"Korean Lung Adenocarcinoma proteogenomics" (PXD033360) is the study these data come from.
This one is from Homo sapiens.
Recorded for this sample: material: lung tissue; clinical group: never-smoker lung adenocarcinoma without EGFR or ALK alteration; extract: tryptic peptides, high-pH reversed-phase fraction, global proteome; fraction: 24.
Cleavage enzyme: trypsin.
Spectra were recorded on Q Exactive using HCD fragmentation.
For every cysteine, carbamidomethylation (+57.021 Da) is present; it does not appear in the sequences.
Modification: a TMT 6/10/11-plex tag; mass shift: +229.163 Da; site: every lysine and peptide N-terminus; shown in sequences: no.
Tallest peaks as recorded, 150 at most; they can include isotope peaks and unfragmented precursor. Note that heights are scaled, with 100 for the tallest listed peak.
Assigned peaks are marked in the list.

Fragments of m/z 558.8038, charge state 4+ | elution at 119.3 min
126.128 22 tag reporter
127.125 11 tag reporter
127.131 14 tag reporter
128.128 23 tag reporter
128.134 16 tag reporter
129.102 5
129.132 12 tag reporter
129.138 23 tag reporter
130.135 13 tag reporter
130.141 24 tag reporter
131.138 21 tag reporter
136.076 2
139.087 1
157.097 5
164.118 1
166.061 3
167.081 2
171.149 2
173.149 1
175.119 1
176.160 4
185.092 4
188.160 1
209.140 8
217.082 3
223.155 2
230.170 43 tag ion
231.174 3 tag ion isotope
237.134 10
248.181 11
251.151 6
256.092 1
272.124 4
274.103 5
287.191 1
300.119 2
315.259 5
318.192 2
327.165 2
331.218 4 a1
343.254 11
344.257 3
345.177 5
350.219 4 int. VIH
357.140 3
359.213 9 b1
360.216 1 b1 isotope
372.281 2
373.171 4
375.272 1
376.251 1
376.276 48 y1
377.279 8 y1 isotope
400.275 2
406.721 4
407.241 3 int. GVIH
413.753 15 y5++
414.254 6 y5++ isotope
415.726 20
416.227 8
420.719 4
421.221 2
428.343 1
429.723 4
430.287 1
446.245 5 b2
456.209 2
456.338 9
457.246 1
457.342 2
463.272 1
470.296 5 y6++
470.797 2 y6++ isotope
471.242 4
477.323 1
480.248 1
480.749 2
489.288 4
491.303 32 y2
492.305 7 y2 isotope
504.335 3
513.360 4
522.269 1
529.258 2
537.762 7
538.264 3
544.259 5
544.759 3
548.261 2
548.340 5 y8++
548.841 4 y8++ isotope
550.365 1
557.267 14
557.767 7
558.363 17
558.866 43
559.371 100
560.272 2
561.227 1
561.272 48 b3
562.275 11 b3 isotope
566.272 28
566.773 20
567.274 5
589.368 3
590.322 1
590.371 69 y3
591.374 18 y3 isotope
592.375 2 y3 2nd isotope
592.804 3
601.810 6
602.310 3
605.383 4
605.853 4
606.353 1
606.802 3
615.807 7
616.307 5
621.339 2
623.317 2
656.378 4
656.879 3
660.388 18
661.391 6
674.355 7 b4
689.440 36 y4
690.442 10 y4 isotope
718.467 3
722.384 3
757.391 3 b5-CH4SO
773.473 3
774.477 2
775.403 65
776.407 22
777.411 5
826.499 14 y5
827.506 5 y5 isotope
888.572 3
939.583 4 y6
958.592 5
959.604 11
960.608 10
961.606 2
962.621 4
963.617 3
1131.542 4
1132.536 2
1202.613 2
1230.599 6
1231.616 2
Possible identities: {"ESDIM(+15.99)TTNGVIHVVDK": 0.95}
PTMs: oxidation on M5; Monoisotopic mass: 2231.1873 Da; Error: -0.6 ppm; Intensity explained: 46%; Bond coverage: 11 of 15; Organism: Homo sapiens; Observed mass: 2231.186 Da; Order taken from the database: M5-N8, G9-V10